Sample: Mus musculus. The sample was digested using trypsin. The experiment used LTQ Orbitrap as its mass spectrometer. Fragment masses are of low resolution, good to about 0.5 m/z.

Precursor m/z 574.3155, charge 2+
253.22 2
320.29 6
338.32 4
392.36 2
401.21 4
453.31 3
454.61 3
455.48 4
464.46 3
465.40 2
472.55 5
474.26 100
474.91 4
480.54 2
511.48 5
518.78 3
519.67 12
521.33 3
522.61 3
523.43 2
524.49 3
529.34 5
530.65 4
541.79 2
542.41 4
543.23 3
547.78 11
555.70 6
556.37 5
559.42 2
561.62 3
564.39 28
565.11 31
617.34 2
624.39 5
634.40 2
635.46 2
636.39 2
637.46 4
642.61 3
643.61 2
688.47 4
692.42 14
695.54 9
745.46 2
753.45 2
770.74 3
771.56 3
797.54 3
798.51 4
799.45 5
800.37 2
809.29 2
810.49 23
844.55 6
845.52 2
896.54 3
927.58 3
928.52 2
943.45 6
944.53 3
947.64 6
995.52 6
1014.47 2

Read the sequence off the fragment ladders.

Charge 2+ and m/z 574.3155 put the neutral mass of the precursor at 1146.616 Da.

y ladder, read from the C-terminal end, beginning with water plus a proton (19.018):
y 511.48: +492.46 = a gap of unknown composition
y 624.39: +112.91 = L/I
y 695.54: +71.15 = A
y 810.49: +114.95 = D
y 947.64: +137.15 = H
Step from the last y ion to MH+: 199.98 = perhaps A + E, or L/I + S, or T + V (order unknown)

b-ion series, N-terminus onward, starting at 1.007 (a proton):
b 338.32: +337.31 = a gap of unknown composition
b 453.31: +114.99 = D
b 524.49: +71.18 = A
b 637.46: +112.97 = L/I
b 797.54: +160.08 = C(+57.02)
b 896.54: +99.00 = V
b 995.52: +98.98 = V
Whole peptide (MH+, less water) minus the last b ion: 134.09 = a gap of unknown composition

Combined: <gap 199.98>HDALC[Carbamidomethyl]VV<gap 134.09>. These steps give only the mass of each gap. I and L are not distinguished.

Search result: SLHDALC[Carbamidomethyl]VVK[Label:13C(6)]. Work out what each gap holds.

199.98: SL, 200.116 by calculation
134.09: K[Label:13C(6)], 134.115 by calculation
Total: 1146.616 Da calculated, 1146.616 Da from the precursor.

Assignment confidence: 0.99
Assigned peaks: 320.29 [b3-H2O] | 338.32 [b3] | 453.31 [b4] | 474.26 [y8++] | 511.48 [y4] | 524.49 [b5] | 565.11 [precursor-H2O++] | 624.39 [y5] | 637.46 [b6] | 695.54 [y6] | 797.54 [b7] | 810.49 [y7] | 896.54 [b8] | 947.64 [y8] | 995.52 [b9]